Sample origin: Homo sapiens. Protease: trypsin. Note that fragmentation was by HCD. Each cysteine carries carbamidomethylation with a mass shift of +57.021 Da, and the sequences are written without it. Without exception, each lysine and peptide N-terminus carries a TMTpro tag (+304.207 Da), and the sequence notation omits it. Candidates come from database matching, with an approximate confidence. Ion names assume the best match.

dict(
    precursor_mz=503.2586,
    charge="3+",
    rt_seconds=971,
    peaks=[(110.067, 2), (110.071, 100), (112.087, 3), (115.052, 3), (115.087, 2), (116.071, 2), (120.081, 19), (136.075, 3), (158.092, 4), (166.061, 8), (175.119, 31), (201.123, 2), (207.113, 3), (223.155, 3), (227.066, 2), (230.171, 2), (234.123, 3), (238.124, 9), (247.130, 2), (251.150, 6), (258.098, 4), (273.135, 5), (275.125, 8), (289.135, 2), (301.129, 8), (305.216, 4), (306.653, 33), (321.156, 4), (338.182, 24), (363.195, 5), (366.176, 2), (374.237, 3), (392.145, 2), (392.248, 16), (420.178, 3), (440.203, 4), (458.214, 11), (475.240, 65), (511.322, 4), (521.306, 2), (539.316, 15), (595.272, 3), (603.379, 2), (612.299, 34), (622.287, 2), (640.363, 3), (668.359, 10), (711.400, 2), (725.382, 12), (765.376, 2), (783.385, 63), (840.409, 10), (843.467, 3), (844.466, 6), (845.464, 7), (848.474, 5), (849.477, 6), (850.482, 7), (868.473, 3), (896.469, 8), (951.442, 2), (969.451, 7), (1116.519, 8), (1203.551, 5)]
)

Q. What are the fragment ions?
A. y1 +R 175.12 | y2 +Y 338.18 | y3 +H 475.24 | y3^2 238.12 | y4 +H 612.30 | y4^2 306.65 | y5 +I 725.38 | y5^2 363.20 | y6 +D 840.41 | y7 +E 969.45 | y8 +F 1116.52 | b1 +S 392.25 | b2 +F 539.32 | b3 +E 668.36 | b4 +D 783.39 | b5 +I 896.47 | y1-NH3 158.09 | y2-NH3 321.16 | y3-NH3 458.21 | y4-NH3 595.27 | y7-H2O 951.44 | b2-H2O 521.31 | b4-H2O 765.38 | a2 511.32 | a3 640.36 | a5 868.47 | int. IH-CO 223.16 | int. HH-CO 247.13 | int. IH 251.15 | int. HY-CO 273.14 | int. HH 275.13 | int. HY 301.13 | int. DIH 366.18 | int. FED 392.15 | immonium H 110.07 | immonium R-NH3 112.09 | immonium F 120.08 | immonium Y 136.08 | tag ion 305.22

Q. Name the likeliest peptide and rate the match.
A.
1) SFEDIHHYR	99%